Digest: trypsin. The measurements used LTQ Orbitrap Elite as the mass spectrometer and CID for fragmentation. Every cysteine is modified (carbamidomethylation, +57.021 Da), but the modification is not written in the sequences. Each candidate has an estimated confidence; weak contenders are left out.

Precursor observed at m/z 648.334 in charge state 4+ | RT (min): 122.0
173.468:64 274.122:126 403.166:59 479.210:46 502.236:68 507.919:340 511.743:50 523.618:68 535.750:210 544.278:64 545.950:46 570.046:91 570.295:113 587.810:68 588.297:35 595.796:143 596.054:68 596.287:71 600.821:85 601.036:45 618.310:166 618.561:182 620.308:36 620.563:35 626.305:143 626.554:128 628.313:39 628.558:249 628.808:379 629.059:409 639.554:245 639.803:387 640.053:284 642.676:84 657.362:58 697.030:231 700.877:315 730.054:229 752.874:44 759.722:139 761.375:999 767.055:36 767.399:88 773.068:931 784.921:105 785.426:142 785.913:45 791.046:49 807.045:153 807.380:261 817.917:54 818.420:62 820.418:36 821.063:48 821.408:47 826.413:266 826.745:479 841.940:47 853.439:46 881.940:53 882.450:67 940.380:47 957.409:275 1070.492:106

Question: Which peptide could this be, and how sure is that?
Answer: ICEVYSRNPASLLEEQIEGARR (0.99)

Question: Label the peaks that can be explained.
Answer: b2 (274.122), b3 (403.166), b4 (502.236), b8²⁺ (511.743), y14³⁺ (523.618), y9²⁺ (544.278), y10²⁺ (600.821), y17³⁺ (642.676), y11²⁺ (657.362), y18³⁺ (697.030), y12²⁺ (700.877), y19³⁺ (730.054), y20³⁺ (773.068), y14²⁺ (784.921), y14²⁺ iso1 (785.426), y21³⁺ (826.413), y21³⁺ iso1 (826.745), y15²⁺ (841.940)